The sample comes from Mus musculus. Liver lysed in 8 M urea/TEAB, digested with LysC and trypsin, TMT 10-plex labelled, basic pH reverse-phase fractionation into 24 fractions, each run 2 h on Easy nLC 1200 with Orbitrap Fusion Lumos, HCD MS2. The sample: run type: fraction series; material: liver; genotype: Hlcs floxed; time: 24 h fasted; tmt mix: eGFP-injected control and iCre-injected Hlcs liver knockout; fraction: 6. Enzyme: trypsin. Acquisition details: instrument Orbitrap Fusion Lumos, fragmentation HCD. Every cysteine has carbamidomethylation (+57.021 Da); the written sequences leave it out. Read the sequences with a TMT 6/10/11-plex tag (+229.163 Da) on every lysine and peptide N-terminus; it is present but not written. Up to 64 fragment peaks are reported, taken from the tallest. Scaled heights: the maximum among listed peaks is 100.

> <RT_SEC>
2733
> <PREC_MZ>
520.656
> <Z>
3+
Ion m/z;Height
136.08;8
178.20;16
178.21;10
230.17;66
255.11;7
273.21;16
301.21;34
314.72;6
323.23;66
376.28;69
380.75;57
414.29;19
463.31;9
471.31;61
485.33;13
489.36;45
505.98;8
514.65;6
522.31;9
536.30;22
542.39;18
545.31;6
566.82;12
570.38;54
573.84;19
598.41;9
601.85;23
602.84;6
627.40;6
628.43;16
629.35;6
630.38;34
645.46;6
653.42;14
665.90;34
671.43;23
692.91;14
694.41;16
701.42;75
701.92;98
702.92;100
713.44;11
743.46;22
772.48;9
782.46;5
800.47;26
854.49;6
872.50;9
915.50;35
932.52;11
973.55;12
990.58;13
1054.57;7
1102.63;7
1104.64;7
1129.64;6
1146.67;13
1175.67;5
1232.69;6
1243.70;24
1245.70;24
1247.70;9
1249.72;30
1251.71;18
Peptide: ALGVTEDRLK - 99%
Modified residues: only the fixed ones | Intensity explained: 56% | Backbone bonds with an ion: 9 of 9 | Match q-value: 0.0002 | Protein: Mitochondrial proton/calcium exchanger protein (Letm1, Q9Z2I0) | Taxon: Mus musculus | Order not shown by the fragments: none
Matched peaks: 230.17 [tag ion] | 273.21 [a1] | 301.21 [b1] | 314.72 [y3-NH3(2+)] | 323.23 [y3(2+)] | 376.28 [y1] | 380.75 [y4(2+)] | 414.29 [b2] | 471.31 [b3] | 489.36 [y2] | 514.65 [precursor-H2O(3+)] | 536.30 [b8(2+)] | 542.39 [a4] | 570.38 [b4] | 573.84 [y8(2+)] | 628.43 [y3-NH3] | 630.38 [y9(2+)] | 645.46 [y3] | 653.42 [b5-H2O] | 671.43 [b5] | 743.46 [y4-NH3] | 772.48 [a6] | 782.46 [b6-H2O] | 800.47 [b6] | 872.50 [y5-NH3] | 915.50 [b7] | 973.55 [y6-NH3] | 990.58 [y6] | 1054.57 [b8-NH3] | 1129.64 [y8-NH3] | 1146.67 [y8]